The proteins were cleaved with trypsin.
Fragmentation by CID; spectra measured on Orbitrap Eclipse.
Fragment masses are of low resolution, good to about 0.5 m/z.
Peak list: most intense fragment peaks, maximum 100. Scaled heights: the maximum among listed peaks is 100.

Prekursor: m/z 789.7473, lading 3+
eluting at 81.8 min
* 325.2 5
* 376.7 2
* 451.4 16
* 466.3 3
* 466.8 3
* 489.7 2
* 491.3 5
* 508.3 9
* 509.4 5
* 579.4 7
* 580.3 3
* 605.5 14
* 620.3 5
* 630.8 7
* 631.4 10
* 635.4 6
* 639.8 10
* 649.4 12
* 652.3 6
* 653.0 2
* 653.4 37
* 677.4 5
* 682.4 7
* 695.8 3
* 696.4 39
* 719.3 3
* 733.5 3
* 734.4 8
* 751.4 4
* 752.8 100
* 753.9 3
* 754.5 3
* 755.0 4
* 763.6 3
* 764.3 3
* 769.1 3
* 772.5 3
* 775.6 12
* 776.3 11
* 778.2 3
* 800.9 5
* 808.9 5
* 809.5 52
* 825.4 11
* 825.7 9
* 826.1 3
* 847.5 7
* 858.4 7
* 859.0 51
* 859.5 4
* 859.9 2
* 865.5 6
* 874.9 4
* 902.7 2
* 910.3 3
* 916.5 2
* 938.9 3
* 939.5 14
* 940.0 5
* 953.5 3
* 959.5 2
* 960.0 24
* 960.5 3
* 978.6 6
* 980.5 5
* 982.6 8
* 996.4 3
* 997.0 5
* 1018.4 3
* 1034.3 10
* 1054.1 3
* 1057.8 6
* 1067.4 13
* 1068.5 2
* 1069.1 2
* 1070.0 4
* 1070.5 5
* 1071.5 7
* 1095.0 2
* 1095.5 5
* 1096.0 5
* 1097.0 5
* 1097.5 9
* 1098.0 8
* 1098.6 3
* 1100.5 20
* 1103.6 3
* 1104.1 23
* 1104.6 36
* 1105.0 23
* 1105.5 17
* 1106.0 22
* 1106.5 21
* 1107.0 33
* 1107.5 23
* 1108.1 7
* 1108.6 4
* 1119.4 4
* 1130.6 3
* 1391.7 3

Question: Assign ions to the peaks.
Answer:
y4+: 508.3
y7+ +PLG: 775.6
y11++: 631.4
y14++ +QME: 825.4
y16++ +EV: 938.9
b3+ +(tmtpro)-ADE: 620.3
b4+ +V: 719.3
b5+ +Q: 847.5
b6+ +M: 978.6
b7+ +E: 1107.5
b17++: 1097.5
b6-H2O+: 960.5

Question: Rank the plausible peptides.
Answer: (tmtpro)-ADEVQMELSERPLGVFSR (99%)

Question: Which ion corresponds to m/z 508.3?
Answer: The signal at m/z 508.3 corresponds to y4+, namely the last 4 residues (VFSR), charge 1+.

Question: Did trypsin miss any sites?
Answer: None present.

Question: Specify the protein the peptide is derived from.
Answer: Putative heat shock protein (KY5_7554, A0A291QLZ7), residues 76 to 93.